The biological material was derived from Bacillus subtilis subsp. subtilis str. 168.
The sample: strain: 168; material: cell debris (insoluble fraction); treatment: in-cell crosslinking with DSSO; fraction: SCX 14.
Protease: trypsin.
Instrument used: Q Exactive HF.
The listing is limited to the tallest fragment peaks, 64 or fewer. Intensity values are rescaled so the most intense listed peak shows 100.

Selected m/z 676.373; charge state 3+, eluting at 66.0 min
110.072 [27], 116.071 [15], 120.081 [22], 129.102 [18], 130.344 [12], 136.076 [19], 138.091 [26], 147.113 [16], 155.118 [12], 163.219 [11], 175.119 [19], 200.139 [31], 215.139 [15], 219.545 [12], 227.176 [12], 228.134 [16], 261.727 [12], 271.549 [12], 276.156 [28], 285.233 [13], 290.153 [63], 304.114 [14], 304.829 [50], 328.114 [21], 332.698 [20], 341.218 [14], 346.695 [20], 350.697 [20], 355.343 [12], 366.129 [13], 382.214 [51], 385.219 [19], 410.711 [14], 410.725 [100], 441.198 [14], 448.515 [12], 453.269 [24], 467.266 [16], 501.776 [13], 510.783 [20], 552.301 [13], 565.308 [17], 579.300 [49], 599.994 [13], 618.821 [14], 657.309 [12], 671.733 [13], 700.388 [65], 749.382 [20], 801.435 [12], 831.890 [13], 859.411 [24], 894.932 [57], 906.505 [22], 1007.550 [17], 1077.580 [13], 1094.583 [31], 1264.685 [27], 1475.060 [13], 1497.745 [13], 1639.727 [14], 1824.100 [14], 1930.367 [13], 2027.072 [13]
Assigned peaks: 110.07 [immonium H], 136.08 [immonium Y], 175.12 [y1], 200.14 [internal-IN-CO], 227.18 [internal-LI], 228.13 [internal-IN], 290.15 [b5(2+)], 304.11 [internal-STD], 341.22 [internal-LIN], 346.70 [b6(2+)], 382.21 [b7(2+)], 385.22 [b3], 410.73 [b8(2+)], 467.27 [b9(2+)], 501.78 [b10-H2O(2+)], 510.78 [b10(2+)], 552.30 [b11-H2O(2+)], 565.31 [y4], 579.30 [b5], 618.82 [b12(2+)], 906.51 [y7], 1007.55 [y8], 1094.58 [y9], 1264.69 [y11]
Top candidate: RIDGHLAGLSTDLINIYR
Chance of being right: 99%
Not ruled out: none
Modified residues: none
Theoretical neutral mass: 2026.0960 Da
Bond coverage: 11 of 17
Protein match: Adenine deaminase (adeC, P39761)
Organism: Bacillus subtilis
Precursor neutral mass: 2026.097 Da